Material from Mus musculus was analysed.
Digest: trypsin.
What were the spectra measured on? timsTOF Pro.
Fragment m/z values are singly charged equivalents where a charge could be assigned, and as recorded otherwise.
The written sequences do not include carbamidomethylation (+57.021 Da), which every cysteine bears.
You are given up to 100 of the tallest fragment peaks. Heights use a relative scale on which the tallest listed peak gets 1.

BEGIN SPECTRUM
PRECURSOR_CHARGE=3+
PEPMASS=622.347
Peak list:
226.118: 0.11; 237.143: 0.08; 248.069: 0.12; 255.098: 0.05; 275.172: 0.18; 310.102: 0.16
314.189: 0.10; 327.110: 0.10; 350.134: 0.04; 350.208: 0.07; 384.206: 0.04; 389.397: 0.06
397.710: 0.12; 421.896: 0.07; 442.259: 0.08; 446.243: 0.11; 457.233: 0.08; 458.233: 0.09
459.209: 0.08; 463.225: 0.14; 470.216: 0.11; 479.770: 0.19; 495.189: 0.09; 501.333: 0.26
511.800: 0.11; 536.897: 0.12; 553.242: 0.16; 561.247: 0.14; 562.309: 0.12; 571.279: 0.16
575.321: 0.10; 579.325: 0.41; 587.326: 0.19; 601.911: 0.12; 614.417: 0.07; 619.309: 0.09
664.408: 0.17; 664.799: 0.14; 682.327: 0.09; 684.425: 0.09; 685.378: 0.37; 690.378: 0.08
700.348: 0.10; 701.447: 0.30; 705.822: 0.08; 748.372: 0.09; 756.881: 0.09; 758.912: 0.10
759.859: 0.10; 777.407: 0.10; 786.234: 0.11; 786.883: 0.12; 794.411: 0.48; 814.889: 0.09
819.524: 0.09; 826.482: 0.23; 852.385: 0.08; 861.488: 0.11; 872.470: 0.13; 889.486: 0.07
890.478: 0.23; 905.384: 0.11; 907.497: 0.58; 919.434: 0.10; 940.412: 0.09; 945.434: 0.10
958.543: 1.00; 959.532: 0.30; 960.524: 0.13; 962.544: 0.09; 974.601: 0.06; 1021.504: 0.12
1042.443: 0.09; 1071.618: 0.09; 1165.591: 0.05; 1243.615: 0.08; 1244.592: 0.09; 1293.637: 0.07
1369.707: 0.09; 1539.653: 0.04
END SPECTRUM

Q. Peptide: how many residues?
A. 16 amino acid residues.

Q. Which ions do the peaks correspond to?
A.
275.172 → y2
501.333 → y4
614.417 → y5
701.447 → y6
861.488 → y7
958.543 → y8
479.770 → y8²⁺
1071.618 → y9
889.486 → y15²⁺
794.411 → b7
397.710 → b7²⁺
907.497 → b8
684.425 → y6-NH3
890.478 → b8-NH3

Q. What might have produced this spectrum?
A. SQVIHQTLPCSILIQK (99%)

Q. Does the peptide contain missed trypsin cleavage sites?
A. None present.

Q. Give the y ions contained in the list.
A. y2, y4, y5, y6, y7, y8, y9 and y15.

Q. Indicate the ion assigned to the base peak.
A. The peak at m/z 958.543 is y8: the last 8 residues (PCSILIQK), charge 1+.

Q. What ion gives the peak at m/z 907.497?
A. The ion b8 accounts for m/z 907.497: the first 8 residues (SQVIHQTL), charge 1+.